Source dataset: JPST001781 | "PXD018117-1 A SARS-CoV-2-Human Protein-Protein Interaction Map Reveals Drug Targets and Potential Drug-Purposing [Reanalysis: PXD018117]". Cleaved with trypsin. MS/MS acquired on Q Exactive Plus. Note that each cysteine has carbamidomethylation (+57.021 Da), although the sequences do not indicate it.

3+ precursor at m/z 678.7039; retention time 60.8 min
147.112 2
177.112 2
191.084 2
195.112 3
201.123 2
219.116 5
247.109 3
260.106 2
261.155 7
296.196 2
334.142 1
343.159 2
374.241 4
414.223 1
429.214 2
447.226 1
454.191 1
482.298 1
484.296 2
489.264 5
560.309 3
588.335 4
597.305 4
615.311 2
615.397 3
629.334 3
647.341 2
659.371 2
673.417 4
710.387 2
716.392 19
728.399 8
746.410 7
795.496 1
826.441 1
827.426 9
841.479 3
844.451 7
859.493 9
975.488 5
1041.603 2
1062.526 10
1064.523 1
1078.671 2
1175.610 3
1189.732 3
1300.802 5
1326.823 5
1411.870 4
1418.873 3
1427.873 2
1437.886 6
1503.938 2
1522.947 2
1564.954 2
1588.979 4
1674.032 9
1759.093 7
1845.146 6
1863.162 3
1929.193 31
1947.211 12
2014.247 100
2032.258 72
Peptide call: M(+15.99)VSLLSVLLSMQGAVDINK [99%]
Mods: oxidation on M1
Precursor mass error: -0.1 ppm
Precursor neutral mass: 2033.090 Da
Marked peaks:
- 147.112: y1+
- 219.116: a2+
- 247.109: b2+
- 261.155: y2+
- 334.142: b3+
- 343.159: int. DIN
- 374.241: y3+
- 429.214: b4-H2O+
- 447.226: b4+
- 489.264: y4+
- 560.309: b5+
- 588.335: y5+
- 629.334: b6-H2O+
- 647.341: b6+
- 659.371: y6+
- 716.392: y7+
- 728.399: b7-H2O+
- 746.410: b7+
- 795.496: b8-CH4SO+
- 826.441: y8-H2O+
- 827.426: y8-NH3+
- 841.479: b8-H2O+
- 844.451: y8+
- 859.493: b8+
- 975.488: y9+
- 1041.603: b10-H2O+
- 1062.526: y10+
- 1175.610: y11+